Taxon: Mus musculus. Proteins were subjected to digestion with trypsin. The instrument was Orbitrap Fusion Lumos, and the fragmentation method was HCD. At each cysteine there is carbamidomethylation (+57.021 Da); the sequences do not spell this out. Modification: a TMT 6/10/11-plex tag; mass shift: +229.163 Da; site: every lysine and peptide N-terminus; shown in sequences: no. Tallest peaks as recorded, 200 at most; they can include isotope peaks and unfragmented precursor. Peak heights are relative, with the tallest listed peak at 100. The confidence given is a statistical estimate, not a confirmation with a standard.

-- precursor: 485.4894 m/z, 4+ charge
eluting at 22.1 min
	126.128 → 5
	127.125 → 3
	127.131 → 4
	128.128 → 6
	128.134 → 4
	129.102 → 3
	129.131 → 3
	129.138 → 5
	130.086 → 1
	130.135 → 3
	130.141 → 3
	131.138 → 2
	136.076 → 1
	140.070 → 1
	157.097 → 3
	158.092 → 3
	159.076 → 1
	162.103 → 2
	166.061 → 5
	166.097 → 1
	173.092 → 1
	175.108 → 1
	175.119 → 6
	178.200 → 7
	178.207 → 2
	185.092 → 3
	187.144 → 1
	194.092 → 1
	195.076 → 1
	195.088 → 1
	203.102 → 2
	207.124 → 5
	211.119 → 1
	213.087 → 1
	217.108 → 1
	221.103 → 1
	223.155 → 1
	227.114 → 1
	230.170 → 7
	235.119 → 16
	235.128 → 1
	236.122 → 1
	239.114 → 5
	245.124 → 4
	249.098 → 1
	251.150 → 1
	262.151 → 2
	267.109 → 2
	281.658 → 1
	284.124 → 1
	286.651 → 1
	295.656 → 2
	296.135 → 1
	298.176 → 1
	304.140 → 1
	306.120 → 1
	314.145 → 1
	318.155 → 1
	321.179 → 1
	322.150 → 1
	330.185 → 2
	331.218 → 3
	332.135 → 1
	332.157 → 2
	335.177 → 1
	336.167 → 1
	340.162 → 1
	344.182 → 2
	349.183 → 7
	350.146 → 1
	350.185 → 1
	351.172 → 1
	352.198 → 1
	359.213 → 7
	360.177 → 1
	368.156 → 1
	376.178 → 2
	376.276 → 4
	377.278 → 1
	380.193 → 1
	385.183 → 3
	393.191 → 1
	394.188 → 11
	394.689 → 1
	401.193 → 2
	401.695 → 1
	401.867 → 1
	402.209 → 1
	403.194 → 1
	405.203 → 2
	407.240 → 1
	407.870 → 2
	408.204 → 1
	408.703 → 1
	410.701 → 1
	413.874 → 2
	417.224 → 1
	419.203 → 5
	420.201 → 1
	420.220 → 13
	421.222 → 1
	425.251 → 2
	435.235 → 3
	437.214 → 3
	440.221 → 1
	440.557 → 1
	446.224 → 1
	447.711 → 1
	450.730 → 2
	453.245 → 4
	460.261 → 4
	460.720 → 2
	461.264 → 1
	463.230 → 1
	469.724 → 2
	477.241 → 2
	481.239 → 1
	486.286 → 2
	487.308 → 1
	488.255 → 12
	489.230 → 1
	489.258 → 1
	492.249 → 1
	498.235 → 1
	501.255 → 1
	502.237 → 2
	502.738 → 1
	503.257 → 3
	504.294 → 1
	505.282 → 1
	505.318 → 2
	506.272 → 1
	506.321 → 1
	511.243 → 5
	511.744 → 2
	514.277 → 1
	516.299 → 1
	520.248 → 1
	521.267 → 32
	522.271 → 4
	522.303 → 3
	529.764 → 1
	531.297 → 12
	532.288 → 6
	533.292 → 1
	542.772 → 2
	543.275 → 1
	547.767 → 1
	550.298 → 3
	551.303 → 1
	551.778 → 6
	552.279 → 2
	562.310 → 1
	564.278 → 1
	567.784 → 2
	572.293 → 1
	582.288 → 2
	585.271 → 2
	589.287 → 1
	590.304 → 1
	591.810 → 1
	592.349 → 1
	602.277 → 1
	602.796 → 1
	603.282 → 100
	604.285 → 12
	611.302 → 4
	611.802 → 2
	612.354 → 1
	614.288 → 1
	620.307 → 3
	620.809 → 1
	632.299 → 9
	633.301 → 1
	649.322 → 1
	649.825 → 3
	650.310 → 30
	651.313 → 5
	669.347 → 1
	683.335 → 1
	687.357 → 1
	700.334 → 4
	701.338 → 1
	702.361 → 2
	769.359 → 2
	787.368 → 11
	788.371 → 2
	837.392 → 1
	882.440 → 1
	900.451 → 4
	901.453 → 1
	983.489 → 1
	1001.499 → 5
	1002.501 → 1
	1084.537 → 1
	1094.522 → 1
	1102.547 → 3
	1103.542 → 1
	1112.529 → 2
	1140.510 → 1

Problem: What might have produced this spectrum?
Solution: EEDPHTTLHETASSR - near certain, 99%

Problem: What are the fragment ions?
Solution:
mz,ion
175.119,y1
262.151,y2
349.183,y3
420.220,y4
521.267,y5
650.310,y6
787.368,y7
394.188,y7 2+
900.451,y8
450.730,y8 2+
1001.499,y9
501.255,y9 2+
1102.547,y10
551.778,y10 2+
620.307,y11 2+
413.874,y11 3+
446.224,y12 3+
359.213,b1
488.255,b2
603.282,b3
700.334,b4
837.392,b5
419.203,b5 2+
469.724,b6 2+
520.248,b7 2+
158.092,y1-NH3
245.124,y2-NH3
332.157,y3-NH3
402.209,y4-H2O
403.194,y4-NH3
503.257,y5-H2O
632.299,y6-H2O
769.359,y7-H2O
385.183,y7-H2O 2+
882.440,y8-H2O
983.489,y9-H2O
492.249,y9-H2O 2+
1084.537,y10-H2O
542.772,y10-H2O 2+
611.302,y11-H2O 2+
585.271,b3-H2O
460.720,b6-H2O 2+
511.243,b7-H2O 2+
567.784,b8-H2O 2+
331.218,a1
460.261,a2
159.076,int AS
173.092,int TA
175.108,int TT-CO
185.092,int DP-CO
203.102,int TT
207.124,int PH-CO
211.119,int HT-CO
213.087,int DP
221.103,int HT-H2O
223.155,int LH-CO
235.119,int PH
239.114,int HT
249.098,int HE-H2O
251.150,int LH
267.109,int HE
318.155,int PHT-H2O
322.150,int HTT-H2O
336.167,int PHT
340.162,int HTT
350.146,int DPH
352.198,int TLH
368.156,int HET
380.193,int LHE
437.214,int PHTT
453.245,int HTTL
481.239,int TLHE
550.298,int PHTTL
687.357,int PHTTLH
230.170,tag ion
126.128,reporter
127.125,reporter
127.131,reporter
128.128,reporter
128.134,reporter
129.131,reporter
129.138,reporter
130.135,reporter
130.141,reporter
131.138,reporter
236.122,int PH M+1
350.185,y3 M+1
394.689,y7 2+ M+1
421.222,y4 M+1
461.264,a2 M+1
489.258,b2 M+1
511.744,b7-H2O 2+ M+1
522.271,y5 M+1
543.275,y10-H2O 2+ M+1
551.303,int PHTTL M+1
552.279,y10 2+ M+1
604.285,b3 M+1
611.802,y11-H2O 2+ M+1
620.809,y11 2+ M+1
633.301,y6-H2O M+1
651.313,y6 M+1
701.338,b4 M+1
788.371,y7 M+1
901.453,y8 M+1
1002.501,y9 M+1
1103.542,y10 M+1

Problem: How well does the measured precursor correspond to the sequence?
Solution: The theoretical value, m/z 485.4893, yields a relative error of +0.2 ppm.